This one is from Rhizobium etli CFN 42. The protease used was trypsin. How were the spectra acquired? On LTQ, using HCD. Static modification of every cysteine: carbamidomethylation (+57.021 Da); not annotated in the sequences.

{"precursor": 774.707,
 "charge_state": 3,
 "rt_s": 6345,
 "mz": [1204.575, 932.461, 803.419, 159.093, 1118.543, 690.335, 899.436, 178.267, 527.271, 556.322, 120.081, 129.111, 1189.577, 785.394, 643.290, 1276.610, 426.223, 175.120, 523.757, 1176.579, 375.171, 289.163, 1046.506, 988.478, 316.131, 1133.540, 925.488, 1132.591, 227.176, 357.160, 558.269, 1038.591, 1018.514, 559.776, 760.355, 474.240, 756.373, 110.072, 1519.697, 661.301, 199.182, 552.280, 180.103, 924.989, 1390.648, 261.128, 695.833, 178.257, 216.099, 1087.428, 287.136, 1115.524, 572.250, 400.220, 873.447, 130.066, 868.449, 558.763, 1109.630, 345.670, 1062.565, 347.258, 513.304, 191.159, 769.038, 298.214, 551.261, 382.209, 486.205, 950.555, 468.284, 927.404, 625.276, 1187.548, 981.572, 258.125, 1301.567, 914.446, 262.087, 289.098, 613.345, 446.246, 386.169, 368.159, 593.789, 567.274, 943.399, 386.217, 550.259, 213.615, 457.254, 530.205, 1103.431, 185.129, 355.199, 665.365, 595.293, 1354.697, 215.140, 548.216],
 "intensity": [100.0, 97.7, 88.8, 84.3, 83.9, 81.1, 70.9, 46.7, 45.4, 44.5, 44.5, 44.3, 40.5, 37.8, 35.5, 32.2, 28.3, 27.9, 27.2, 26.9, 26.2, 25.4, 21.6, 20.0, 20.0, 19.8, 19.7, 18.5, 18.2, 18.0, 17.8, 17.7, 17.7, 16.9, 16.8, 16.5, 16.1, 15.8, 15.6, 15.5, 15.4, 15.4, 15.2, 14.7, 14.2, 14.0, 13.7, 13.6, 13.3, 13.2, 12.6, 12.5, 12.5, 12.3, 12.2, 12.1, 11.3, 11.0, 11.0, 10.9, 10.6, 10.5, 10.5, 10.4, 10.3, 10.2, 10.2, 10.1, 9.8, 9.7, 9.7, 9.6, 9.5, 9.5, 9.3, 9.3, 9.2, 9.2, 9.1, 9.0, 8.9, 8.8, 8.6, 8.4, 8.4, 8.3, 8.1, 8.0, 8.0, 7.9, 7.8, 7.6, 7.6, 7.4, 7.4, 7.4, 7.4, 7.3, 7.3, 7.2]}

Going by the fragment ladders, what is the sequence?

Precursor m/z 774.707 at 3+ works out to 2321.099 Da neutral mass.

Reading from the C-terminal end, the y series starts at water plus a proton (19.018):
y1 175.120: +156.102 = R
y ion 289.163: +114.043 = possibly N, or G + G
y ion 426.223: +137.060 = H
y ion 527.271: +101.048 = T
y ion 690.335: +163.064 = Y
y ion 803.419: +113.084 = L/I
y ion 932.461: +129.042 = E
y ion 1118.543: +186.082 = W
y ion 1189.577: +71.034 = A
y ion 1276.610: +87.033 = S
Delta (MH+ - last y): 1045.50 = an open gap

b ions: N-terminus first, starting mass one proton (1.007):
b ion 386.217: +385.210 = an open gap
b ion 457.254: +71.037 = A
b ion 556.322: +99.068 = V
b ion 613.345: +57.023 = G
b ion 785.394: +172.049 = possibly D + G
b ion 899.436: +114.042 = N
b ion 1046.506: +147.070 = F
b ion 1133.540: +87.034 = S
b ion 1204.575: +71.035 = A
b ion 1390.648: +186.073 = W
b ion 1519.697: +129.049 = E

These steps get as far as [385.210]AVG[172.049]NFSAWELYTH[114.043]R, leaving the gaps open. Read L as L or I.

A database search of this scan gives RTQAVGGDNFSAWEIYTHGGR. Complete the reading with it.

385.210: RTQ, 385.207 by calculation
172.049: GD, 172.048 by calculation
114.043: GG, 114.043 by calculation
Its calculated mass is 2321.094 Da, and the precursor gives 2321.099.

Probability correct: 99%
Annotation: 1204.575 (b12), 932.461 (y8), 803.419 (y7), 159.093 (imm W), 1118.543 (y9), 690.335 (y6), 899.436 (b9), 527.271 (y5), 556.322 (b5), 120.081 (imm F), 1189.577 (y10), 785.394 (b8), 1276.610 (y11), 426.223 (y4), 175.120 (y1), 523.757 (b10++), 1176.579 (a12), 289.163 (y3), 1046.506 (b10), 316.131 (internal-WE), 1133.540 (b11), 558.269 (b11-H2O++), 1018.514 (a10), 559.776 (y9++), 760.355 (b14++), 110.072 (imm H), 1519.697 (b14), 1390.648 (b13), 695.833 (b13++), 1115.524 (b11-H2O), 400.220 (internal-TQAV), 558.763 (b11-NH3++), 345.670 (y6++), 769.038 (precursor-NH3+++), 551.261 (y9-NH3++), 1187.548 (b12-NH3), 258.125 (internal-AW), 914.446 (y8-H2O), 613.345 (b6), 593.789 (b12-H2O++), 567.274 (b11++), 386.217 (b3), 213.615 (y4++), 457.254 (b4), 595.293 (y10++)